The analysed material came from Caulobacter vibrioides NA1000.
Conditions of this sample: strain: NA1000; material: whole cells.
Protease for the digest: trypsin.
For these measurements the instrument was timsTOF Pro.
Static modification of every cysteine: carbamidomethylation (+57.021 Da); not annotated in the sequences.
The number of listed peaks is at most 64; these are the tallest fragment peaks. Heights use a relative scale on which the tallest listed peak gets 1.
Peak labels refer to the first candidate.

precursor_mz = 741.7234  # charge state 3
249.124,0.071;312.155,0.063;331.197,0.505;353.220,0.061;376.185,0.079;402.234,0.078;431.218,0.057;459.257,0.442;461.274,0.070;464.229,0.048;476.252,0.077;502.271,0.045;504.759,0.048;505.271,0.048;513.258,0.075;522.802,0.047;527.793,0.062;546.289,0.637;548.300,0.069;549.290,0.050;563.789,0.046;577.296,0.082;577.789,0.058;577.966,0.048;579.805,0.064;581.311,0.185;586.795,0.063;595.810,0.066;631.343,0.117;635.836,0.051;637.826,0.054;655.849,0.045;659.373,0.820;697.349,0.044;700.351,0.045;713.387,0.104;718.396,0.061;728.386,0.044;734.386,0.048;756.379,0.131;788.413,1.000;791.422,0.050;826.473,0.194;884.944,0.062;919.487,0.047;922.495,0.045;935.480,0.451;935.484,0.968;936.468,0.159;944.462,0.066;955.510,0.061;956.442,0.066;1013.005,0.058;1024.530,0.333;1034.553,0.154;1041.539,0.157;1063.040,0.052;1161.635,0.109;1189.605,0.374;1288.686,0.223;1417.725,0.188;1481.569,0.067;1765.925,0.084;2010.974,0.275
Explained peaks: 312.155 int PVD, 331.197 y3, 376.185 int VFE, 402.234 y4, 459.257 y5, 513.258 b10-NH3^2+, 546.289 y6, 586.795 b11-NH3^2+, 635.836 b12-H2O^2+, 659.373 y7, 713.387 b7, 788.413 y8, 826.473 b8, 935.484 y9, 955.510 b9, 1024.530 b10-H2O, 1034.553 y10, 1189.605 b11, 1288.686 b12, 1417.725 b13-H2O
Peptide: AKPVDTTLESFVFEISGAPSK, probability 0.99
PTMs: none; Formula: C101H159N23O33; Precursor error: +0.6 ppm; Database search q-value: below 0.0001; Organism: Caulobacter vibrioides; Stretches of unproven order: A1-T7, S10-F11, P19-K21